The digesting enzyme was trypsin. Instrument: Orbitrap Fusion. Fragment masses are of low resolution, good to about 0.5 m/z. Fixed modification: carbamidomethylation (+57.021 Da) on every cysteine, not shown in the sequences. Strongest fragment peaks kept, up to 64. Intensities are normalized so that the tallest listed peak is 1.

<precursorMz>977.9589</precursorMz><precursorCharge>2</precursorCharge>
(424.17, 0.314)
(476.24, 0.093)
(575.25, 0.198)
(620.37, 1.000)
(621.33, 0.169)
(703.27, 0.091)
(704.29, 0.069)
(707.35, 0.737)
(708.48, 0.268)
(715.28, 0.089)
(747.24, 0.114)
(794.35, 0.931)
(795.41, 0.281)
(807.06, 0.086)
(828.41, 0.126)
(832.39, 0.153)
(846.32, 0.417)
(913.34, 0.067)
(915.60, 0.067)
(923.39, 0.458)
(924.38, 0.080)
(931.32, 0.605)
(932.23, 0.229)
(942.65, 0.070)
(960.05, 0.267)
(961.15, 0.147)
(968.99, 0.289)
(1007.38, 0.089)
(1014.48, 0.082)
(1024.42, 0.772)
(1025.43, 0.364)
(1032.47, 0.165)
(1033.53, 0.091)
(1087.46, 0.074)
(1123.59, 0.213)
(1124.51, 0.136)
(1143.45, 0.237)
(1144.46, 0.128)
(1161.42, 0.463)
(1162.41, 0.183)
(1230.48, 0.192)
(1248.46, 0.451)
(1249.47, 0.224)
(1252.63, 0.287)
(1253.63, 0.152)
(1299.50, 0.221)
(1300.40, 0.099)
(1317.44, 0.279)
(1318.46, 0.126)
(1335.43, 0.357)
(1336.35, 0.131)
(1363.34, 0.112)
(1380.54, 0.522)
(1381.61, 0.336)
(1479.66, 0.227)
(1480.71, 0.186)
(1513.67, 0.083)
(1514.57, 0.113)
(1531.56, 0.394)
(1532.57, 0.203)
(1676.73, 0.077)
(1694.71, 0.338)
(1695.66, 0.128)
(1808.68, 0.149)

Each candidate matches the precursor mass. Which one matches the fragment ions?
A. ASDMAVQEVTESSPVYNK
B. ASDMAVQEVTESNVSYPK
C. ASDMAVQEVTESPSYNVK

A fits best. Matched b and y fragment ions: 23 for A, 18 for B and 18 for C.

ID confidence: 99%
Assigned peaks:
ion	m/z
y5	620.37
y7	794.35
y9	1024.42
y6	707.35
b9	931.32
y12	1380.54
b11	1161.42
y8	923.39
b12	1248.46
b15	1531.56
y9 isotope	1025.43
b13	1335.43
b16	1694.71
y12 isotope	1381.61
y3	424.17
p-H2O 2+	968.99
y11	1252.63
y7 isotope	795.41
b13-H2O	1317.44
y6 isotope	708.48
b11-H2O	1143.45
b9 isotope	932.23
y13	1479.66
b12 isotope	1249.47
y10	1123.59
b15 isotope	1532.57
b6	575.25
b12-H2O	1230.48
y13 isotope	1480.71
b11 isotope	1162.41
y5 isotope	621.33
b10	1032.47
b8 or y15-H2O 2+	832.39
y11 isotope	1253.63
b17	1808.68
y10 isotope	1124.51
b13 isotope	1336.35
b16 isotope	1695.66
b15-NH3	1514.57
b5	476.24
b7	703.27
b10 isotope	1033.53
y9-NH3	1007.38
b15-H2O	1513.67
b10-H2O	1014.48
y8 isotope	924.38
b16-H2O	1676.73
y17 2+	942.65
b9-H2O	913.34